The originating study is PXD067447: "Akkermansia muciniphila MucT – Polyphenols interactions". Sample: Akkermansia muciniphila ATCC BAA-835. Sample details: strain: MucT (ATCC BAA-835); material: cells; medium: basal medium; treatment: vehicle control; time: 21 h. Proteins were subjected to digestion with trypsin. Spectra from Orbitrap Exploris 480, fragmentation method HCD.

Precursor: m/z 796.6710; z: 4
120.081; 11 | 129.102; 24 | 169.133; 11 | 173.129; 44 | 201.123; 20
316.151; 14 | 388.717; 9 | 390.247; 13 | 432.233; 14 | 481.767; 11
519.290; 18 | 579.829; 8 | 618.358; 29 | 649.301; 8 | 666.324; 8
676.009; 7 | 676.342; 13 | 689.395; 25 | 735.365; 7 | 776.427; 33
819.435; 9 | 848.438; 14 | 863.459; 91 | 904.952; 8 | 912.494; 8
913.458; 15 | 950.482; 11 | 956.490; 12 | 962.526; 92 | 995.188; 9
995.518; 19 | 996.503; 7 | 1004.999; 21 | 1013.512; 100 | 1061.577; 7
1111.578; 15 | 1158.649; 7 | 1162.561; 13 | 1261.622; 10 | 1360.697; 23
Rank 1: SLDAYLRMPDVVKFFENPVVSSAVESRK [99%]
PTMs: none
Chemical formula: C143H227N37O43S
Theoretical neutral mass: 3182.6434 Da
Bonds covered: 17 of 27
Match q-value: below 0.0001
Protein match: Tetratricopeptide repeat protein (Amuc_0543, B2UP11)
Protein positions: 241-268
Residues whose order the peaks leave open: S1-L2, A4-R7, P9-D10, F14-E16, P18-V19, S26-K28
Annotation: 390.247 -> y3, 519.290 -> y4, 618.358 -> y5, 689.395 -> y6, 776.427 -> y7, 388.717 -> y7^2, 863.459 -> y8, 432.233 -> y8^2, 962.526 -> y9, 481.767 -> y9^2, 1158.649 -> y11, 579.829 -> y11^2, 848.438 -> y15^2, 912.494 -> y16^2, 995.188 -> y26^3, 201.123 -> b2, 316.151 -> b3, 819.435 -> b7, 950.482 -> b8, 1162.561 -> b10, 1261.622 -> b11, 1360.697 -> b12, 956.490 -> b16^2, 1013.512 -> b17^2, 676.009 -> b17^3, 1111.578 -> b19^2, 129.102 -> y1-H2O, 1004.999 -> b17-NH3^2, 173.129 -> a2, 120.081 -> imm. F, 676.342 -> b17^3 13C, 995.518 -> y26^3 13C